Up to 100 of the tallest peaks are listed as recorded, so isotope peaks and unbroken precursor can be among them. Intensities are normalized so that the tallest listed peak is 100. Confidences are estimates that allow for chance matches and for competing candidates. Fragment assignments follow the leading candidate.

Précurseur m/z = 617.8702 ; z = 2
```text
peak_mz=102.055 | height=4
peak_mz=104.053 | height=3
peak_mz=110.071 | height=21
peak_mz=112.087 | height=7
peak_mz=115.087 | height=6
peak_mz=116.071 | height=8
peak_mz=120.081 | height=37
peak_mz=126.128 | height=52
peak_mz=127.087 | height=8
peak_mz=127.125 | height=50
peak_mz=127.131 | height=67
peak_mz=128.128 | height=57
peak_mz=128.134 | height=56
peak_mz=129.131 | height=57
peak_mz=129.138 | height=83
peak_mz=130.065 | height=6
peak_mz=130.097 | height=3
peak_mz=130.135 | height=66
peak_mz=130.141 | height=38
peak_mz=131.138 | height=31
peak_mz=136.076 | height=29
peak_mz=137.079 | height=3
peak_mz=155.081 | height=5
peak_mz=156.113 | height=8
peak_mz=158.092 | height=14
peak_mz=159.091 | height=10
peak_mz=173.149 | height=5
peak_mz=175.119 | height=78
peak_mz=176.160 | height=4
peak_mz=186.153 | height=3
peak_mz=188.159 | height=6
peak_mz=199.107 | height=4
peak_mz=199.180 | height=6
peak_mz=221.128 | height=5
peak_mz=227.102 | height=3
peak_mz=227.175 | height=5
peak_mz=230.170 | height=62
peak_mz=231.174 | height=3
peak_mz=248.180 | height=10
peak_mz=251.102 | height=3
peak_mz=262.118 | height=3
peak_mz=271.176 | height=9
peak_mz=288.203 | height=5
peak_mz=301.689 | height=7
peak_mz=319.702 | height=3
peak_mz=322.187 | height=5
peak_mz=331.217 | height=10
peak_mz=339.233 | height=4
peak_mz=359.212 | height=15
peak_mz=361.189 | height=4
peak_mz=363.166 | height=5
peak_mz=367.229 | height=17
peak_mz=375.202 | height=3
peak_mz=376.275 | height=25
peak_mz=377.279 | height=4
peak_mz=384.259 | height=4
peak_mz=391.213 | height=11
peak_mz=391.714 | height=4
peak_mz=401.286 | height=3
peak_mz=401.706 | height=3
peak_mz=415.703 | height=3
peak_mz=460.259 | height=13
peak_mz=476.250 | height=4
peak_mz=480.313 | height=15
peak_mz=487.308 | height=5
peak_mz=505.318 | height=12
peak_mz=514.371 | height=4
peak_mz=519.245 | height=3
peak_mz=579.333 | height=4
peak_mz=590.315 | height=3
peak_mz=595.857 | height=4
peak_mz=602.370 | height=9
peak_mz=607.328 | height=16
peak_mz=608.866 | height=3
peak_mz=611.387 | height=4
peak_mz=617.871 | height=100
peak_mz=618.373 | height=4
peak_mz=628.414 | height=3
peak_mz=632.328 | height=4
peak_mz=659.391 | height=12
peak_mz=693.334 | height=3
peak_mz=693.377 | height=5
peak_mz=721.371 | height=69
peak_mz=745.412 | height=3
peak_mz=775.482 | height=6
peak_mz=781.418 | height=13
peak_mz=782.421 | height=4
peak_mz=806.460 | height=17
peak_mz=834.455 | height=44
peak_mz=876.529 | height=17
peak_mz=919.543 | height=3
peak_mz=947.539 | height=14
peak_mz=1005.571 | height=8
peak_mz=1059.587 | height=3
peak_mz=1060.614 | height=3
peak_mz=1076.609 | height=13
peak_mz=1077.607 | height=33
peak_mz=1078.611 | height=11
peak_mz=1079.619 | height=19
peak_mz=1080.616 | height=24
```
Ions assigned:
| m/z | ion |
|---|---|
| 175.119 | y1 |
| 288.203 | y2 |
| 401.286 | y3 |
| 514.371 | y4 |
| 628.414 | y5 |
| 775.482 | y6 |
| 876.529 | y7 |
| 359.212 | b1 |
| 460.259 | b2 |
| 607.328 | b3 |
| 721.371 | b4 |
| 834.455 | b5 |
| 947.539 | b6 |
| 1060.614 | b7 |
| 158.092 | y1-NH3 |
| 271.176 | y2-NH3 |
| 384.259 | y3-NH3 |
| 611.387 | y5-NH3 |
| 331.217 | a1 |
| 579.333 | a3 |
| 693.377 | a4 |
| 806.460 | a5 |
| 919.543 | a6 |
| 608.866 | precursor-H2O^2+ |
| 617.871 | precursor^2+ |
| 363.166 | int. TFN |
| 375.202 | int. FNL |
| 476.250 | int. TFNL |
| 102.055 | imm(E) |
| 112.087 | imm(R-NH3) |
| 120.081 | imm(F) |
| 230.170 | intact tag |
| 126.128 | reporter |
| 127.125 | reporter |
| 127.131 | reporter |
| 128.128 | reporter |
| 128.134 | reporter |
| 129.131 | reporter |
| 129.138 | reporter |
| 130.135 | reporter |
| 130.141 | reporter |
| 131.138 | reporter |
| 231.174 | intact tag isotope |
| 618.373 | precursor^2+ isotope |
Peptide matches:
1. [+229.1629]-ETFNLLLR [99%]
Error: -2.1 ppm | Backbone bonds with an ion: 7 of 7 | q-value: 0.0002 | Protein's organism: Mus musculus

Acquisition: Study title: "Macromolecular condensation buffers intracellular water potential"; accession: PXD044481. Sample: Mus musculus. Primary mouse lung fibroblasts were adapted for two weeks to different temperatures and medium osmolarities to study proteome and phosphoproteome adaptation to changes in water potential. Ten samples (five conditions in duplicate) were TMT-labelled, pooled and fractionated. Sample details: material: primary lung fibroblasts; tmt channels: control, hypoosmotic, hyperosmotic, low temperature, high temperature (duplicates) mixed in one run. The enzyme used for digestion was trypsin. The instrument was Q Exactive, and the fragmentation method was HCD.